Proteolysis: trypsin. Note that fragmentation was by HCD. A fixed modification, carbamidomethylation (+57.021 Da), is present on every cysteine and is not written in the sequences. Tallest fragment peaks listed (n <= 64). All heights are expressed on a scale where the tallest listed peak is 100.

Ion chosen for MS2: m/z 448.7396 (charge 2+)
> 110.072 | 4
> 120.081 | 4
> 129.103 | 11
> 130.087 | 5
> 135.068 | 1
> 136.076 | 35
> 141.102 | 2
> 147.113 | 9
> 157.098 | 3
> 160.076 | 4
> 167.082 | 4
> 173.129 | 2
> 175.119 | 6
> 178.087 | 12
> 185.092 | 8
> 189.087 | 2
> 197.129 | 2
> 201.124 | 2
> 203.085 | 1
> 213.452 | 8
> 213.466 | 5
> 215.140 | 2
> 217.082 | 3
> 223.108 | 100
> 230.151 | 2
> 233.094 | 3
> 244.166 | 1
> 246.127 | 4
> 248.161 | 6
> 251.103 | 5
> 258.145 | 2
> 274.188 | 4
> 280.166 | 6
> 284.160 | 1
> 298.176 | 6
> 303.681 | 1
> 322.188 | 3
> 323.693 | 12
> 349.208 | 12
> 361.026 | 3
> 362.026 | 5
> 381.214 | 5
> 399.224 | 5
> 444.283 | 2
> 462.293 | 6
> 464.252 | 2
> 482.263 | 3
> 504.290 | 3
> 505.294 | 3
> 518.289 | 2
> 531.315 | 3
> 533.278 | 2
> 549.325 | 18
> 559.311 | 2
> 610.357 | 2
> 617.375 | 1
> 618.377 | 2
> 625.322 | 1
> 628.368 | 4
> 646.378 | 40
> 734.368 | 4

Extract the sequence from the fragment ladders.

The precursor at m/z 448.7396 with charge 2+ has a neutral mass of 895.465 Da.

y ions: C-terminus first, starting mass water plus a proton (19.018):
y1 147.113: +128.095 = K
y2 248.161: +101.048 = T
y3 349.208: +101.047 = T
y4 462.293: +113.085 = L/I
y5 549.325: +87.032 = S
y6 646.378: +97.053 = P
Subtracting the last y ion from MH+: 250.09 = possibly S + Y

Reading, N- to C-terminus: {250.09}PSLTTK (unresolved stretches are given as masses). I and L are not distinguished.

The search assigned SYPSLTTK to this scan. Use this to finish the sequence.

250.09 = SY (calculated 250.095)
Its calculated mass is 895.465 Da, and the precursor gives 895.465.

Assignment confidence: secure, 99%
Matched peaks:
ion	m/z
a2	223.11
y6	646.38
imm(Y)	136.08
y5	549.33
y6^2	323.69
y3	349.21
y1-18	129.10
y1	147.11
internal PS	185.09
y2	248.16
internal PSL	298.18
y4	462.29
internal PSL-18	280.17
internal PSLT	399.22
y1-17	130.09
b2	251.10
y6-18	628.37
internal PS-18	167.08
y5-18	531.32
internal PS-28	157.10
b2-18	233.09
y2-18	230.15
y4-18	444.28
internal LT	215.14
internal SL-28	173.13
internal SL	201.12
internal LT-18	197.13